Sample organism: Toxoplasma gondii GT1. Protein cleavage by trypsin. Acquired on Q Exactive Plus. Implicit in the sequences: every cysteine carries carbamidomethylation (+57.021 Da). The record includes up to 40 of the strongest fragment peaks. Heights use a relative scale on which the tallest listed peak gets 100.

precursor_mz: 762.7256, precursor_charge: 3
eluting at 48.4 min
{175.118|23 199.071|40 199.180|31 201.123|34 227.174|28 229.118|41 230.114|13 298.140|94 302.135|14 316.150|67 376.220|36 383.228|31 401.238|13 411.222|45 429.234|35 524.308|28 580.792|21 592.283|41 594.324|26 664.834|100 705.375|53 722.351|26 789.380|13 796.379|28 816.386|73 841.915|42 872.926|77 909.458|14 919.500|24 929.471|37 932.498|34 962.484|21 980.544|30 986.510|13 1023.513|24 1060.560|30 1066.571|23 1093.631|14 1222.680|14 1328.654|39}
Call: ESVLIISTDPAHNISDAFTQK (0.99)
Mods: none; Theoretical neutral mass: 2285.1539 Da; Error: +0.4 ppm; Share of listed intensity explained: 67%; Protein: ATPase ASNA1 homolog (TGGT1_231190, S7WB11); Residues whose order the peaks leave open: E1-V3, S7-T8, P10-A11, S15-D16, A17-F18, T19-K21
Fragment ions: 199.071 -> b2-H2O | 199.180 -> int. LI-CO | 201.123 -> int. IS | 227.174 -> int. LI | 230.114 -> int. TQ | 298.140 -> b3-H2O | 316.150 -> b3 | 376.220 -> y3 | 401.238 -> a4 | 411.222 -> b4-H2O | 429.234 -> b4 | 524.308 -> b5-H2O | 580.792 -> y10 2+ | 594.324 -> y5 | 664.834 -> y12 2+ | 722.351 -> y13 2+ | 796.379 -> y7 | 816.386 -> y15 2+ | 872.926 -> y16 2+ | 909.458 -> y8 | 929.471 -> y17 2+ | 1023.513 -> y9 | 1328.654 -> y12